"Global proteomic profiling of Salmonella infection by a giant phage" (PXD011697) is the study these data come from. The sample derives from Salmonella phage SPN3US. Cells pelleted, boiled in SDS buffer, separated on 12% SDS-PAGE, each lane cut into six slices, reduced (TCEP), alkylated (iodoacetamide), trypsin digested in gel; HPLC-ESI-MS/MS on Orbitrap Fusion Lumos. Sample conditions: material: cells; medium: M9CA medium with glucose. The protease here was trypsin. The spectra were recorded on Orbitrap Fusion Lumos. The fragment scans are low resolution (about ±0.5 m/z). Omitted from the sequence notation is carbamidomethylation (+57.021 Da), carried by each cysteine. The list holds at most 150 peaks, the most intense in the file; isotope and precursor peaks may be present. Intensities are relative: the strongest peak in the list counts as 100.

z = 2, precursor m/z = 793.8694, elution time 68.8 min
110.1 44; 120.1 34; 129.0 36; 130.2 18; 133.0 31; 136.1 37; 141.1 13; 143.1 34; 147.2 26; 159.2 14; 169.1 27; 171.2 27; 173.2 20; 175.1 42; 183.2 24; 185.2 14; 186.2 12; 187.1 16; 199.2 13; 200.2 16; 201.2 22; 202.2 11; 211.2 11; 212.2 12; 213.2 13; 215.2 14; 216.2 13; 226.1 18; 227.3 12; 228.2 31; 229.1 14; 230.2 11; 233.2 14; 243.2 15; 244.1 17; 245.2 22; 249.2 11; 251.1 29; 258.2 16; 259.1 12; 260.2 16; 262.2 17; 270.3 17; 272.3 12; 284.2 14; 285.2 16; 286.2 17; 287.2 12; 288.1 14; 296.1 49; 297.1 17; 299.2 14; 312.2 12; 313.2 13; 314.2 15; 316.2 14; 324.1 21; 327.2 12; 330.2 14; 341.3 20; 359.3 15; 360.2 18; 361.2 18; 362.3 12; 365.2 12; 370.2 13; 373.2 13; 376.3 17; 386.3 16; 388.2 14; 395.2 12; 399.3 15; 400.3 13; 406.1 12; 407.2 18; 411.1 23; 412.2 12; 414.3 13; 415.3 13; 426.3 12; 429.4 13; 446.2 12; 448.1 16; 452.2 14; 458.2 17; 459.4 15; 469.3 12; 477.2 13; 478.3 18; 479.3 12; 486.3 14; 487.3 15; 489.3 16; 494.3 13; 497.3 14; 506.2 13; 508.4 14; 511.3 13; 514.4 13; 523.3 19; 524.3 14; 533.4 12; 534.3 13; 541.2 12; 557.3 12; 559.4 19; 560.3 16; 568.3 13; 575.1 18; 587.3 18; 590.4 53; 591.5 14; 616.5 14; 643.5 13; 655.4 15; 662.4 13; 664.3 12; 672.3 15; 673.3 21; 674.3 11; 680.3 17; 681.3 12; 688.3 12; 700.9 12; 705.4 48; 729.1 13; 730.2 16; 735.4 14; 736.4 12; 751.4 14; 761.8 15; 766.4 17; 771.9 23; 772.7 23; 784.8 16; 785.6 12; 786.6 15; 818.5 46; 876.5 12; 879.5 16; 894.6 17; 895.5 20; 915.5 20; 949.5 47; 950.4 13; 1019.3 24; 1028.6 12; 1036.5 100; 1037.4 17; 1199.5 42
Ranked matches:
  AGVCYSMLDTINSR (confidence 99%)
Theoretical neutral mass: 1585.7229 Da
Precursor error: +0.9 ppm
Bonds covered: 12 of 13
Neutral mass: 1585.724 Da
Stretches of unproven order: A1-G2
Fragment ions:
129.0 → b2+
136.1 → Y immonium
175.1 → y1+
200.2 → a3+
228.2 → b3+
262.2 → y2+
360.2 → a4+
370.2 → b4-H2O+
376.3 → y3+
388.2 → b4+
489.3 → y4+
523.3 → a5+
590.4 → y5+
591.5 → y5+ iso1
688.3 → y6-NH3+
705.4 → y6+
784.8 → prec-H2O++
818.5 → y7+
949.5 → y8+
950.4 → y8+ iso1
1036.5 → y9+
1037.4 → y9+ iso1
1199.5 → y10+